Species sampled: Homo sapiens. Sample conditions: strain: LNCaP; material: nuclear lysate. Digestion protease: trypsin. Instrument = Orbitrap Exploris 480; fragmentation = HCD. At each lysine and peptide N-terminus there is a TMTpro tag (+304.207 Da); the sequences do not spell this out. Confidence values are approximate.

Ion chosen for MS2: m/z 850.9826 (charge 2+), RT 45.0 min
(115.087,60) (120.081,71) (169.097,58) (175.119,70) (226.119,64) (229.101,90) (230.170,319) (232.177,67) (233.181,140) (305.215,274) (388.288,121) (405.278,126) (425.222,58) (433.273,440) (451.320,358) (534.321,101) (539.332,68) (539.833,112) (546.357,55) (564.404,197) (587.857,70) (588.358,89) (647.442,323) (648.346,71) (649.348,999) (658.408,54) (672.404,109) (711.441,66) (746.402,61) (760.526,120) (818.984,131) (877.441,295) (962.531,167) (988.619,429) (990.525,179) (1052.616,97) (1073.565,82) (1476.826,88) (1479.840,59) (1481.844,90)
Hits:
* QTDPMIM[Oxidation]LK	confident
Modified residues: oxidation on M7; Molecular formula: C62[13C]14H131N13[15N]4O21S2; Mass error: +0.5 ppm; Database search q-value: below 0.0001; Observed mass: 1699.951 Da; Residues the ladder does not order: none
Explained peaks:
ion	m/z
y(1)	451.32
y(2)	564.40
y(3)	711.44
y(6)	1052.62
b(1)	433.27
b(2)	534.32
b(3)	649.35
b(4)	746.40
b(5)	877.44
b(6)	990.53
y(3)-CH4SO	647.44
y(4)-CH4SO	760.53
y(6)-CH4SO	988.62
b(7)-CH4SO	1073.57
a(1)	405.28
a(6)	962.53
precursor-CH4SO 2+	818.98
internal PM	229.10
cleaved tag	305.22